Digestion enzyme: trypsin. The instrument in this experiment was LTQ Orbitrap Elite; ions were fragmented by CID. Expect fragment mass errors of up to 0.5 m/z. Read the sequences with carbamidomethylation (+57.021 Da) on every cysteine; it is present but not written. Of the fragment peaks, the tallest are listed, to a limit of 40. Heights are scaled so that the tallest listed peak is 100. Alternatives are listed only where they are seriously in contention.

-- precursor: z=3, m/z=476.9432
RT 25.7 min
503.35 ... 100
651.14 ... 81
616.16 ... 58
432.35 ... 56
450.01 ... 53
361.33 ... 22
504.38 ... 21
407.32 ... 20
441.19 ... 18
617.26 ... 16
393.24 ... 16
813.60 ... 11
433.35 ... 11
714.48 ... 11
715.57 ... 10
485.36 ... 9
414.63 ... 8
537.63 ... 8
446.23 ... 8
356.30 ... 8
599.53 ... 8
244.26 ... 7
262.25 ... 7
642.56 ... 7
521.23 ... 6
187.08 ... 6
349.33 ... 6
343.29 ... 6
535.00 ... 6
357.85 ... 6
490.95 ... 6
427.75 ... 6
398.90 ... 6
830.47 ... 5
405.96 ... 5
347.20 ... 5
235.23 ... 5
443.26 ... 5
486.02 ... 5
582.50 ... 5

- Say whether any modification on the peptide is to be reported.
  No, nothing to report.

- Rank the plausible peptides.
  * KAGVDKDVLAAVSR, probability 0.99

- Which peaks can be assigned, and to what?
  244.26 -> y2-H2O, 262.25 -> y2, 343.29 -> y3-H2O, 356.30 -> b4, 357.85 -> b7^2, 361.33 -> y3, 432.35 -> y4, 433.35 -> y4 13C, 485.36 -> y5-H2O, 503.35 -> y5, 504.38 -> y5 13C, 535.00 -> b11^2, 537.63 -> y10^2, 582.50 -> b6-NH3, 651.14 -> y13^2, 714.48 -> b7, 813.60 -> b8, 830.47 -> y8

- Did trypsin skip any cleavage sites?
  2, namely after K1 and K6.

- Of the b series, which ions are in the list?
  b4, b7, b8 and b11.